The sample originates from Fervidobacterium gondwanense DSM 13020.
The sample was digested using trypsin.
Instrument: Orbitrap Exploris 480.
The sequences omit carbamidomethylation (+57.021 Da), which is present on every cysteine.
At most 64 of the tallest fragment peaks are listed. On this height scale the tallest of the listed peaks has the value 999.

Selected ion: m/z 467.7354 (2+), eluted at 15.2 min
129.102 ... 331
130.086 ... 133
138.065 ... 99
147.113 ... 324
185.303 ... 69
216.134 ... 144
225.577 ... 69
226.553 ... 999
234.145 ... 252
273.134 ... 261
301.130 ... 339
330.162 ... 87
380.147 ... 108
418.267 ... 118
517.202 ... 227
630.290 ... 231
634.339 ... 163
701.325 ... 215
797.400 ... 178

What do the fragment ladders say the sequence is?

The precursor sits at m/z 467.7354 with charge 2+, so the neutral mass is 933.456 Da.

y ions in order from the C-terminus, measured from water plus a proton (19.018):
y1 147.113: +128.095 = K
y2 234.145: +87.032 = S
y4 418.267: +184.122 = tentatively A + L/I, order unknown
y6 634.339: +216.072 = tentatively D + T, or E + S, order unknown
y7 797.400: +163.061 = Y
Difference between MH+ and the last y ion: 137.06 = H

b series from the N-terminal end, starting value H+ (1.007):
b2 301.130: +300.123 = tentatively H + Y, or N + W, order unknown
b4 517.202: +216.072 = tentatively D + T, or E + S, order unknown
b5 630.290: +113.088 = L/I
b6 701.325: +71.035 = A
From the end of the b ladder to the whole peptide (MH+, less water): 215.13 = tentatively K + S, order unknown

Together the steps give HY[gap 216.072]LASK, with each open stretch written as its mass. L stands for leucine or isoleucine, which have the same mass.

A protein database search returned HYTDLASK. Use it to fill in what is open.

216.072 Da is TD, whose residues add up to 216.075.
Total: 933.456 Da calculated, 933.456 Da from the precursor.

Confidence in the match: near certain
Annotation: 301.13 [b2] | 129.10 [y1-H2O] | 147.11 [y1] | 273.13 [a2] | 234.15 [y2] | 630.29 [b5] | 517.20 [b4] | 701.33 [b6] | 797.40 [y7] | 634.34 [y6] | 216.13 [y2-H2O] | 130.09 [y1-NH3] | 418.27 [y4] | 380.15 [internal YTD]